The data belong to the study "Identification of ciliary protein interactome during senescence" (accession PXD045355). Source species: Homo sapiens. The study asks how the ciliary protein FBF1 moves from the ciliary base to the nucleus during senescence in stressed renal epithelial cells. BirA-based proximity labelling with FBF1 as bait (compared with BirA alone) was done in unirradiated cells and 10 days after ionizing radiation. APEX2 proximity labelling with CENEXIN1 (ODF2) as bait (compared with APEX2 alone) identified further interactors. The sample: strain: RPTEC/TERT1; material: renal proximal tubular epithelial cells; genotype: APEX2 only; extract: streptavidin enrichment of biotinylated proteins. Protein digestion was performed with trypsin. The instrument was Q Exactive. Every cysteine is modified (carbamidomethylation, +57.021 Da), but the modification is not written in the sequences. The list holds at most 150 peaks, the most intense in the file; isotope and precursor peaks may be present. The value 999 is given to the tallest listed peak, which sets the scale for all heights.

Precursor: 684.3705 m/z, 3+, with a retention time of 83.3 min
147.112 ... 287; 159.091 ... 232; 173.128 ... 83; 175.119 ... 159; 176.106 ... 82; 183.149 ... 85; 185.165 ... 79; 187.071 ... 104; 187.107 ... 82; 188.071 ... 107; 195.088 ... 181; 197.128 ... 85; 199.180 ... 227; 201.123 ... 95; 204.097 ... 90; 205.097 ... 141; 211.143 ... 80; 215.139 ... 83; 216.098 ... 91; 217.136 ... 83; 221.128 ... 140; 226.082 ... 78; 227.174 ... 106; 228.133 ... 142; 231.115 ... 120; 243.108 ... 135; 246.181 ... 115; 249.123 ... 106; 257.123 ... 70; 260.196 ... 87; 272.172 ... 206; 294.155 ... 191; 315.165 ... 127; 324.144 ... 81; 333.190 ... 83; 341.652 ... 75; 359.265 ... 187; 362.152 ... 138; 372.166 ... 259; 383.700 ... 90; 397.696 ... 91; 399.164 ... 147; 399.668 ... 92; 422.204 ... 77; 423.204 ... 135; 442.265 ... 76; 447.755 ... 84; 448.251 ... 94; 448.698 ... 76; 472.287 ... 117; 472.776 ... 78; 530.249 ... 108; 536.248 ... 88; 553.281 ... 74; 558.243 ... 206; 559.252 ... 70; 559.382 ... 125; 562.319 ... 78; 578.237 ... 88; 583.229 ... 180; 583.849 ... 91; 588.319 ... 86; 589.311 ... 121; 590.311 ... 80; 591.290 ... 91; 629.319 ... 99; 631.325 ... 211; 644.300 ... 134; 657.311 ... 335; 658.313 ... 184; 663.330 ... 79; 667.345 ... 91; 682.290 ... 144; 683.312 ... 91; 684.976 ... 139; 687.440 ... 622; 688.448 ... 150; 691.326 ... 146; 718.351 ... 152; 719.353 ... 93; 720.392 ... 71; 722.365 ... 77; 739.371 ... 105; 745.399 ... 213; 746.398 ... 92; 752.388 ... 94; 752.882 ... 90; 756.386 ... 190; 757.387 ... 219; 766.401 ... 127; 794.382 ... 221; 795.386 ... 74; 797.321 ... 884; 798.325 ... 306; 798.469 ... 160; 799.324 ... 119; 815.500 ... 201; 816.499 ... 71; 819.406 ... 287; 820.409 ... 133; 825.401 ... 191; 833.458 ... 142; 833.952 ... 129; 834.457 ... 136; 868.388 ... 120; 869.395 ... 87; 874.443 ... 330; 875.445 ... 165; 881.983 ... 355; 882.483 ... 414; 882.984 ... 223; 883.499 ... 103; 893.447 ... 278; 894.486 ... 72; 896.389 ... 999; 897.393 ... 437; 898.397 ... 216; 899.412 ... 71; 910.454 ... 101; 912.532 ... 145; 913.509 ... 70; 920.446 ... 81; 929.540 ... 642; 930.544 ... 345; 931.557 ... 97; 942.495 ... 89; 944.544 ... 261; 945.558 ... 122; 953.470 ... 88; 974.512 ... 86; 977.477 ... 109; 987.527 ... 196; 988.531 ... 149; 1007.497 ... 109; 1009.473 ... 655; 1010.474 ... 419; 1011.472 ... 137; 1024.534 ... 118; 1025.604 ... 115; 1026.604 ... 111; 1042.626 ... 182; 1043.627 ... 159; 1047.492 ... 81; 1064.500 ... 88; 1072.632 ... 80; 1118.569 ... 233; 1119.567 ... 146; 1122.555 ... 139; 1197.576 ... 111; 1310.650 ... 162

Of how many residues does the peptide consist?
19 amino acid residues.

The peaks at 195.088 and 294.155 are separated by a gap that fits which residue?
Measured gap 99.067 versus residue mass 99.068: a match to valine (V).

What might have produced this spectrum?
GHVECVDVLINQGASILVK
Assignment confidence: very high

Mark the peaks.
147.112  y1
246.181  y2
359.265  y3
559.382  y5
687.440  y7
815.500  y8
929.540  y9
1042.626  y10
195.088  b2
294.155  b3
423.204  b4
583.229  b5
682.290  b6
341.652  b6 2+
797.321  b7
399.164  b7 2+
896.389  b8
448.698  b8 2+
1009.473  b9
1122.555  b10
798.469  y8-NH3
1025.604  y10-NH3
216.098  int(GAS)
257.123  int(QGA)
399.668  b7 2+ isotope
688.448  y7 isotope
798.325  b7 isotope
799.324  b7 2nd isotope
816.499  y8 isotope
897.393  b8 isotope
898.397  b8 2nd isotope
930.544  y9 isotope
1010.474  b9 isotope
1011.472  b9 2nd isotope
1026.604  y10-NH3 isotope
1043.627  y10 isotope

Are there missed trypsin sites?
No.

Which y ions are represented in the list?
y1, y2, y3, y5, y7, y8, y9 and y10.